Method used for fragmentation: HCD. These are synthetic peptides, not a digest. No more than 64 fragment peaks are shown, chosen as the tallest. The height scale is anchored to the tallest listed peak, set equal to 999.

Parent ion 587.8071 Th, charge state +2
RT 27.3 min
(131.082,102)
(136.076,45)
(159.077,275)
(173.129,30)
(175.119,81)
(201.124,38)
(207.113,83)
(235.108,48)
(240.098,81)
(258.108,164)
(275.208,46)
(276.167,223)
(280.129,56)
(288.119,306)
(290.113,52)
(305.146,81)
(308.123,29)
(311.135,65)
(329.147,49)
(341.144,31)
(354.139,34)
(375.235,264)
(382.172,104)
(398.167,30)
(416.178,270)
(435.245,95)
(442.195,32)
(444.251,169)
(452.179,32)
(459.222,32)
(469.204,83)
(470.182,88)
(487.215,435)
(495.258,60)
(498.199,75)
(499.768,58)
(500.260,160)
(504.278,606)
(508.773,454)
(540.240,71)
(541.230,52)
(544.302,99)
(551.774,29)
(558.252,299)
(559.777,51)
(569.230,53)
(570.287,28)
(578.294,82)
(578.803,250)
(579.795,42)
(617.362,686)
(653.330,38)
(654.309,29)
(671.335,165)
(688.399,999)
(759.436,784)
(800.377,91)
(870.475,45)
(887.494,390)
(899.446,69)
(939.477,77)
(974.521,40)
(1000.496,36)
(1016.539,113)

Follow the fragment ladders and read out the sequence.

Precursor at m/z 587.8071 and 2+, hence neutral mass 1173.600 Da.

Start at 19.018 (water plus a proton) and follow the y series from the C-terminus:
y1 175.119: +156.101 = R
y2 276.167: +101.048 = T
y3 375.235: +99.068 = V
y4 504.278: +129.043 = E
y5 617.362: +113.084 = L/I
y6 688.399: +71.037 = A
y7 759.436: +71.037 = A
y8 887.494: +128.058 = Q
y9 1016.539: +129.045 = E
Mass difference, last y ion to MH+: 158.07 = perhaps A + S, or G + T (order unknown)

b ions: N-terminus first, starting mass one proton (1.007):
b2 159.077: +158.070 = perhaps A + S, or G + T (order unknown)
b3 288.119: +129.042 = E
b4 416.178: +128.059 = Q
b5 487.215: +71.037 = A
b6 558.252: +71.037 = A
b7 671.335: +113.083 = L/I
b8 800.377: +129.042 = E
b9 899.446: +99.069 = V
b10 1000.496: +101.050 = T
Delta mass, final b ion to full peptide (MH+ minus water): 156.10 = R

These singly charged ions give only part of the sequence: [158.070]EQAALEVTR. Leu and Ile weigh the same, so both are written L.

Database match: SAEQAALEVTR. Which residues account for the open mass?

SA weighs 158.069, for the gap of 158.070.
The peptide's calculated mass is 1173.599 Da.

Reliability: high, 99%
Interpreted peaks: 175.12 = y1+; 276.17 = y2+; 375.24 = y3+; 504.28 = y4+; 617.36 = y5+; 688.40 = y6+; 759.44 = y7+; 887.49 = y8+; 444.25 = y8++; 1016.54 = y9+; 508.77 = y9++; 159.08 = b2+; 288.12 = b3+; 416.18 = b4+; 487.22 = b5+; 558.25 = b6+; 671.34 = b7+; 800.38 = b8+; 899.45 = b9+; 1000.50 = b10+; 870.48 = y8-NH3+; 435.25 = y8-H2O++; 499.77 = y9-H2O++; 500.26 = y9-NH3++; 398.17 = b4-H2O+; 469.20 = b5-H2O+; 540.24 = b6-H2O+; 541.23 = b6-NH3+; 653.33 = b7-H2O+; 654.31 = b7-NH3+; 131.08 = a2+; 459.22 = a5+; 578.80 = precursor-H2O++; 173.13 = int VT-CO; 201.12 = int VT; 240.10 = int EQ-H2O; 258.11 = int EQ; 311.14 = int AEQ-H2O; 329.15 = int AEQ